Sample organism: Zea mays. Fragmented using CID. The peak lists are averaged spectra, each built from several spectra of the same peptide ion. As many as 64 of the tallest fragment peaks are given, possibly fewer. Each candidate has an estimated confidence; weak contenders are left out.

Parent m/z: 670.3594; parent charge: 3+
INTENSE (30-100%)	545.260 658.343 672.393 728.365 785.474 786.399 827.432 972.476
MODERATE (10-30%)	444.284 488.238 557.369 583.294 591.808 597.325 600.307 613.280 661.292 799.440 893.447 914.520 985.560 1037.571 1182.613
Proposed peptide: VMGQALAGVPLWQLGPESR
Assignment confidence: 90%
Modifications: none
Chemical formula: C90H145N25O25S
Intensity explained: 68%
Cleavages seen: 8 of 18
Order not fixed by the main ion series: V1-L6, A7-G8, P10-L11, P16-R19
Peak assignments: y4 (488.238), y5 (545.260), y10^2 (591.808), b6 (600.307), y6 (658.343), b8 (728.365), y7 (786.399), a9 (799.440), b9 (827.432), y8 (972.476), b11 (1037.571), y10 (1182.613)